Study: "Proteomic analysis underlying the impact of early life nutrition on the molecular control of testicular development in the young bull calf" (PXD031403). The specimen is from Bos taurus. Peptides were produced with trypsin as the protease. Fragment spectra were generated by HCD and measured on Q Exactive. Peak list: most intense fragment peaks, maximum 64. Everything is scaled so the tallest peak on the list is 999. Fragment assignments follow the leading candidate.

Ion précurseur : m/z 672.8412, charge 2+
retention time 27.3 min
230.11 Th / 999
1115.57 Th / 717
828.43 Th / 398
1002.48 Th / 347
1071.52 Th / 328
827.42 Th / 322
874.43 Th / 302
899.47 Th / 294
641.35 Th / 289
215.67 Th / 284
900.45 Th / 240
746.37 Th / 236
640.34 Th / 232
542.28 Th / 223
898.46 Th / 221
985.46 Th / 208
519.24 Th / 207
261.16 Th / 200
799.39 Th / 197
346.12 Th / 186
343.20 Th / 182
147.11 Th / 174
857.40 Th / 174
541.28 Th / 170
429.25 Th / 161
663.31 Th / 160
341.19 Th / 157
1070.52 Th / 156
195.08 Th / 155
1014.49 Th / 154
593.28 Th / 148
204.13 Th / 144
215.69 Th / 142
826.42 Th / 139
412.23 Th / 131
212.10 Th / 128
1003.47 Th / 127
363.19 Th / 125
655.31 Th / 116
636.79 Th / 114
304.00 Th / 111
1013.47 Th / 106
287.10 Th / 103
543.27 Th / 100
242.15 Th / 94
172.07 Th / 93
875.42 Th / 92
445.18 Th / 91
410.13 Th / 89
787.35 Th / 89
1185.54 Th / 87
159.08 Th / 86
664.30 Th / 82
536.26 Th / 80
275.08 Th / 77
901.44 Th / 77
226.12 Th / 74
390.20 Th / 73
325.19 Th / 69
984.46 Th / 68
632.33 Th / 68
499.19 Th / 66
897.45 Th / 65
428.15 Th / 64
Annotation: y1+ at 147.11; b2-H2O+ at 212.10; b2+ at 230.11; y2+ at 261.16; b3-H2O+ at 325.19; b3+ at 343.20; y3+ at 390.20; y4+ at 519.24; y5+ at 632.33; y6+ at 746.37; y7-NH3+ at 857.40; y7+ at 874.43; y8-NH3+ at 985.46; y8+ at 1002.48; y9+ at 1115.57
Candidate sequences:
1. TQLQQNIEENK, 99%
Formula: C55H93N17O22 | Theoretical neutral mass: 1343.6681 Da | Cleavages seen: 9 of 10 | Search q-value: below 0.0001 | From protein: Protein phosphatase 1 regulatory subunit 9A (PPP1R9A, A0A3Q1LTT3) | Neutral mass: 1343.668 Da | Order not shown by the fragments: T1-Q2
Looks chimeric with: ASNGDAWVEAHGK, 2+, precursor 671.31. Ions: b2+ at 159.08; y2+ at 204.13; y3+ at 341.19; y4+ at 412.23; y5+ at 541.28; y6+ at 640.34; y7+ at 826.42